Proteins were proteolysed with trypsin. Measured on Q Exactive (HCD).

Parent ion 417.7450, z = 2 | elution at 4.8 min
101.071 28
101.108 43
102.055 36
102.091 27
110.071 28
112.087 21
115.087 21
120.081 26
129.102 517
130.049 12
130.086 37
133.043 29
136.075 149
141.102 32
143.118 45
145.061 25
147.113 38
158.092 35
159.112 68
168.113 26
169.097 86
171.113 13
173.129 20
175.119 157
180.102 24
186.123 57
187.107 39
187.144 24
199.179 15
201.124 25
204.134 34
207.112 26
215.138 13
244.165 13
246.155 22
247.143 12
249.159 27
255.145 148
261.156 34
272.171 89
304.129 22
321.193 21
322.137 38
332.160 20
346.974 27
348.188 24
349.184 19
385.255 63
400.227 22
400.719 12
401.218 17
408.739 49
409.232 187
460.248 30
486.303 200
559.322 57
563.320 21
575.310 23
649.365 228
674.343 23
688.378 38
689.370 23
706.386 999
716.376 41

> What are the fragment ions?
[(101.108, "a1"), (112.087, "imm(R-NH3)"), (136.075, "imm(Y)"), (158.092, "y1-NH3"), (168.113, "b2-H2O"), (169.097, "b2-NH3"), (175.119, "y1"), (186.123, "b2"), (187.144, "TL-CO internal"), (215.138, "TL internal"), (255.145, "y2-NH3"), (272.171, "y2"), (304.129, "GYT-H2O internal"), (321.193, "a3"), (322.137, "GYT internal"), (332.160, "b3-NH3"), (349.184, "b3"), (385.255, "y3"), (408.739, "precursor-H2O^2"), (409.232, "precursor-NH3^2"), (486.303, "y4"), (563.320, "b5"), (649.365, "y5"), (688.378, "y6-H2O"), (706.386, "y6")]

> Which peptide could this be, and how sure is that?
KGYTLPR
Assignment confidence: secure, 99%
Next best: n/a

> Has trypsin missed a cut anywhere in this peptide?
Missed after K1; count 1.